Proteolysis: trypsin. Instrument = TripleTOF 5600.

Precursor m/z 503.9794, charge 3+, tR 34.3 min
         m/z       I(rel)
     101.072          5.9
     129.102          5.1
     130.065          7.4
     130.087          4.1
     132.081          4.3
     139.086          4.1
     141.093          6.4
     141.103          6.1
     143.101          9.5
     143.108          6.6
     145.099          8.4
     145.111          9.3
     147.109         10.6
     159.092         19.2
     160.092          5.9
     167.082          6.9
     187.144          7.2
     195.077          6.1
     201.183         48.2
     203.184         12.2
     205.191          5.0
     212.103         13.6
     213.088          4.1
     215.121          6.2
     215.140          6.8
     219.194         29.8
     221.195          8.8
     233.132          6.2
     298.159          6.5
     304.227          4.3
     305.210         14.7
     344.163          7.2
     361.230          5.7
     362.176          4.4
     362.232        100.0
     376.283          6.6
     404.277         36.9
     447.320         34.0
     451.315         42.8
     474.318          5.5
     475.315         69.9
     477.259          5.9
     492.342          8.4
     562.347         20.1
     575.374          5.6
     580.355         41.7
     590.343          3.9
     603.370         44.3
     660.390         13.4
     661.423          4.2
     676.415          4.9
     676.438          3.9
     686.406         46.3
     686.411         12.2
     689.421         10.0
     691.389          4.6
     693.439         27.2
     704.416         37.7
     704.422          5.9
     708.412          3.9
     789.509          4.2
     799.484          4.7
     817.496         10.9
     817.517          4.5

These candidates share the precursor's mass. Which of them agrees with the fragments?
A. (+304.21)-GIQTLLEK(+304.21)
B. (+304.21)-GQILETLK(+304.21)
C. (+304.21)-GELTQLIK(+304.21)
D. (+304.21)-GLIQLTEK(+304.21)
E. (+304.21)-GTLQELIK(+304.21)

A. Matched b and y ion counts: 7 for A, 3 for B, 2 for C, 4 for D and 3 for E.

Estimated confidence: almost certain
Identified fragments: y1 = 451.315; y2 = 580.355; y3 = 693.439; b1 = 362.232; b2 = 475.315; b3 = 603.370; b4 = 704.422; b5 = 817.496; y2-H2O = 562.347; y3-NH3 = 676.415; b4-H2O = 686.411; b5-H2O = 799.484; a2 = 447.320; a3 = 575.374; a5 = 789.509; whole tag = 305.210